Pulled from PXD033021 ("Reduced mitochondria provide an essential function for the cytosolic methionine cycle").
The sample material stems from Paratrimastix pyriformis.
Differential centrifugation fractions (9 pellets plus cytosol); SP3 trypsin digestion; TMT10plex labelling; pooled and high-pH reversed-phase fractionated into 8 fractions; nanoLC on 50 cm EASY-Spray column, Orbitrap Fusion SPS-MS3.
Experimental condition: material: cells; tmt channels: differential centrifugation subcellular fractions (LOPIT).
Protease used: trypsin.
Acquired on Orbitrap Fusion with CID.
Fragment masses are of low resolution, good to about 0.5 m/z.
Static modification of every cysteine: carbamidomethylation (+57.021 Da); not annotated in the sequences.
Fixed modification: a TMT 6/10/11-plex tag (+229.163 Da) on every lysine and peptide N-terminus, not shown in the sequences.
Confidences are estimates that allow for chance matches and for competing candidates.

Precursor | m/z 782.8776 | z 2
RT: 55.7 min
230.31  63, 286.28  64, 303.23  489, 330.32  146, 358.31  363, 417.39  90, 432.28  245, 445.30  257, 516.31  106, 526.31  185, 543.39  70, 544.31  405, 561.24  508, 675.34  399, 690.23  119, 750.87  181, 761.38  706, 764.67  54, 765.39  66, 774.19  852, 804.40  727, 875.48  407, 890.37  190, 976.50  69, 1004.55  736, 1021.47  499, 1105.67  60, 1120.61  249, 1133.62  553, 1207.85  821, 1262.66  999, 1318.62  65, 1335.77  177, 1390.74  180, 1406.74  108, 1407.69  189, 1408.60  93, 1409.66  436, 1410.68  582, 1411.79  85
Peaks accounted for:
b9: 1262.66
p-H2O²⁺: 774.19
b7: 1004.55
b5: 804.40
y6: 761.38
b8: 1133.62
y4: 561.24
y8: 1021.47
y2: 303.23
b6: 875.48
b3: 544.31
b4: 675.34
b1: 358.31
b2: 445.30
y9: 1120.61
y3: 432.28
y7: 890.37
b3-H2O: 526.31
b10: 1390.74
a1: 330.32
y5: 690.23
a3: 516.31
a2: 417.39
y4-H2O: 543.39
a7: 976.50
y2-NH3: 286.28
a8: 1105.67
Ranked matches: {"QSVMEAEEEQR": "99%"}
Modified residues: only the fixed ones; Elemental formula: C60[13C]4H106N17[15N]O25S; Calculated monoisotopic mass: 1563.7402 Da; Precursor error: +0.3 ppm; Bond coverage: 10 of 10; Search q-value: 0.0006; Species: Paratrimastix pyriformis